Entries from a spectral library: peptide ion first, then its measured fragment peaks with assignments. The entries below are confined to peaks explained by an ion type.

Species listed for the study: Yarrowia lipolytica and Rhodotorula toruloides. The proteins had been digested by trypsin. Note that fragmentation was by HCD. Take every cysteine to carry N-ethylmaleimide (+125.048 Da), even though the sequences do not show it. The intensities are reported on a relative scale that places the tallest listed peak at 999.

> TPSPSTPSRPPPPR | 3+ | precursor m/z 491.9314
157.096(67)(int. PS-CO)  167.080(11)(int. PS-H2O)  171.112(95)(a2)  175.118(14)(y1)  185.091(77)(int. PS)  199.107(125)(b2)  268.128(24)(b3-H2O)  286.139(51)(b3)
396.887(233)(y11+++)  425.897(75)(y12+++)  452.260(108)(y8++)  458.248(236)(y13+++)  485.927(96)(prec-H2O+++)  502.785(75)(y9++)  537.296(18)(y10-H2O++)  546.301(209)(y10++)
563.330(59)(y5)  585.822(18)(y11-H2O++)  586.316(15)(y11-NH3++)  594.827(999)(y11++)  626.327(11)(int. PSTPSR)  629.339(60)(y12-H2O++)  638.343(758)(y12++)  686.869(139)(y13++)
886.483(18)(y8-NH3)
Est. probability: 99%

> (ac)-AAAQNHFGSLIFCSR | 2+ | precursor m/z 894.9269
175.117(176)(y1)  185.092(329)(b2)  256.128(494)(b3)  262.152(205)(y2)  635.289(373)(b6)  637.277(224)(y4)  646.313(366)(y10++)  802.888(545)(y13++)
885.923(196)(prec-H2O++)  886.414(999)(prec-NH3++)  1007.498(980)(y8)  1154.559(981)(y9)  1291.624(841)(y10)  1405.672(581)(y11)
Est. probability: 99%

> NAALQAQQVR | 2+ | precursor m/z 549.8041
157.133(44)(int. AL-CO)  158.091(293)(a2)  169.060(32)(b2-NH3)  175.118(97)(y1)  185.128(36)(int. AL)  186.086(557)(b2)  229.128(83)(a3)  239.112(36)(b3-H2O)
240.097(77)(b3-NH3)  242.149(33)(int. LQ)  256.164(14)(int. AAL)  257.123(574)(b3)  274.186(70)(y2)  313.186(33)(int. ALQ)  328.160(16)(int. QAQ)  342.213(13)(a4)
353.182(17)(b4-NH3)  365.203(52)(y6++)  370.208(130)(b4)  384.225(15)(int. AALQ)  402.245(100)(y3)  413.232(14)(y7-NH3++)  421.745(63)(y7++)  448.751(14)(y8-NH3++)
457.264(36)(y8++)  481.240(18)(b5-NH3)  492.787(14)(y9++)  498.266(34)(b5)  513.276(16)(y4-NH3)  530.303(212)(y4)  540.795(26)(prec-H2O++)  552.276(20)(b6-NH3)
569.304(35)(b6)  584.314(22)(y5-NH3)  601.341(600)(y5)  712.373(100)(y6-NH3)  729.399(999)(y6)  825.450(52)(y7-NH3)  842.482(867)(y7)  896.492(45)(y8-NH3)
913.520(663)(y8)  924.491(14)(b9)  984.557(22)(y9)
Est. probability: 99%